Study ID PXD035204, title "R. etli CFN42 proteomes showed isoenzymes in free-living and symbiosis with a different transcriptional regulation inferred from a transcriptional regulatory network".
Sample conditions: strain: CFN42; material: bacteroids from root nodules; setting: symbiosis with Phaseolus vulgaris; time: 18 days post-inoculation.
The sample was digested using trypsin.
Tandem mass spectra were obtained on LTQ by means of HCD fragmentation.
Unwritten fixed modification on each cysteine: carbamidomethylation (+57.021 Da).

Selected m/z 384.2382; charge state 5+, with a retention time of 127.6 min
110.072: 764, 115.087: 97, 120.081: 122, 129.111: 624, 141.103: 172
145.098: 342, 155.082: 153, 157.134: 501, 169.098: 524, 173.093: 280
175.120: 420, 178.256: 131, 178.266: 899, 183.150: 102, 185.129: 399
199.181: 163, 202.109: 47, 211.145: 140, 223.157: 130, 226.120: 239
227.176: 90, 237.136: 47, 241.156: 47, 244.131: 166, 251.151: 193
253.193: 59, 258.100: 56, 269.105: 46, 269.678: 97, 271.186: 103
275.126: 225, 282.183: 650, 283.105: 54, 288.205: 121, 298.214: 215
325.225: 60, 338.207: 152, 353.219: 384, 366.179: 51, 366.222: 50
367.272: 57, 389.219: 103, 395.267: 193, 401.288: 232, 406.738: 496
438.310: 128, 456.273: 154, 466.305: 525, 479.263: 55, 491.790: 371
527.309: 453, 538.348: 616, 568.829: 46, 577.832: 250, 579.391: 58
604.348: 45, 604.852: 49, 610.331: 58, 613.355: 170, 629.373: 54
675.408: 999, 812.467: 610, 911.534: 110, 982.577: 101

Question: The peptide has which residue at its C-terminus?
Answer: R, that is, arginine.

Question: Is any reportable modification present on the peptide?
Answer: Nope.

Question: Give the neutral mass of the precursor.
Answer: 1916.155 Da, i.e. (m/z − 1.00728) × 5.

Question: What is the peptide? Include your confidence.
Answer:
#1 IAIPALLATAAVHHHLIR [very high, 99%]

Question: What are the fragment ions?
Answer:
675.408,y(5)
110.072,H immonium
282.183,int AIP
538.348,y(4)
812.467,y(6)
466.305,b(5)
169.098,int PA
157.134,a(2)
406.738,y(6)(2+)
527.309,y(9)(2+)
175.120,y(1)
185.129,b(2)
353.219,int AIPA
491.790,y(8)(2+)
145.098,int AT-28
173.093,int AT
577.832,y(10)(2+)
226.120,int ATA-18
401.288,y(3)
275.126,int HH
298.214,b(3)
395.267,b(4)
251.151,int HL
141.103,int PA-28
613.355,y(11)(2+)
244.131,int ATA
199.181,int LL-28
456.273,y(7)(2+)
155.082,int AT-18
338.207,y(5)(2+)
211.145,int IP
223.157,int HL-28
438.310,a(5)
288.205,y(2)
911.534,y(7)
183.150,int IP-28
982.577,y(8)
269.678,y(4)(2+)
227.176,int LL
579.391,b(6)
367.272,a(4)
604.852,y(11)-18(2+) M+1
237.136,int VH
568.829,y(10)-18(2+)
604.348,y(11)-18(2+)

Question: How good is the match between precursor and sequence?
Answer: Theory gives m/z 384.2367; the error is then +3.9 ppm.

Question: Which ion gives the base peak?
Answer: The peak at m/z 675.408 belongs to y(5), i.e. the last 5 residues (HHLIR), charge 1+.

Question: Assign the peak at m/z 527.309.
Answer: Peak m/z 527.309 -> y(9)(2+): the last 9 residues (AAVHHHLIR), charge 2+.

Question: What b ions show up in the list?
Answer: b2, b3, b4, b5 and b6.